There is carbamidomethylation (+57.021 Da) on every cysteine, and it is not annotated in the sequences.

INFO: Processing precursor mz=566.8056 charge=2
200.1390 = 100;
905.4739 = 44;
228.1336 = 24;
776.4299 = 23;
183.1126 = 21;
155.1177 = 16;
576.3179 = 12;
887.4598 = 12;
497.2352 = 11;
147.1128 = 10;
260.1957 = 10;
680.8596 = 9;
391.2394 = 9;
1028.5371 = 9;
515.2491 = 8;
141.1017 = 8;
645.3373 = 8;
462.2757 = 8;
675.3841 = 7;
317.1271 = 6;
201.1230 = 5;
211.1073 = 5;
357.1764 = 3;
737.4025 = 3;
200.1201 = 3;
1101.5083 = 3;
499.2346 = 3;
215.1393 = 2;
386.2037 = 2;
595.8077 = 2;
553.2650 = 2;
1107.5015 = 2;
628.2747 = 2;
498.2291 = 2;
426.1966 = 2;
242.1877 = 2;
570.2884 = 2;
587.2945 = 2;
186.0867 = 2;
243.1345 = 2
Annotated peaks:
| m/z | ion |
|---|---|
| 147.11 | y1 +K |
| 260.20 | y2 +L |
| 391.24 | y3 +M |
| 462.28 | y4 +A |
| 576.32 | y5 +N |
| 675.38 | y6 +V |
| 776.43 | y7 +T |
| 905.47 | y8 +E |
| 228.13 | b2 +NI |
| 357.18 | b3 +E |
| 242.19 | y2-H2O |
| 887.46 | y8-H2O |
| 211.11 | b2-NH3 |
| 200.14 | a2 |
| 183.11 | int(TV-H2O) |
| 186.09 | int(NA) |
| 201.12 | int(TV) |
| 215.14 | int(IE-CO) |
| 243.13 | int(IE) |
| 317.13 | int(NAM) |
| 386.20 | int(TVNA) |
Shortlist:
1. NIETVNAMLK (confidence 99%)
Calculated mass: 1131.5958 Da
Precursor mass error: +0.8 ppm
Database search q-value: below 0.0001
Protein: NolG efflux transporter (B9G79_10045, A0A1Z3N8S7)
Measured neutral mass: 1131.597 Da
Residues whose order the peaks leave open: N1-I2

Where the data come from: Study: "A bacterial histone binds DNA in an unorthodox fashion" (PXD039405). Recorded for this sample: organism: Bdellovibrio bacteriovorus; material: cells; extract: whole cell extract; method: Q Exactive, HCD, 120 min gradient. Digestion of the proteins employed trypsin. Fragmentation technique: HCD.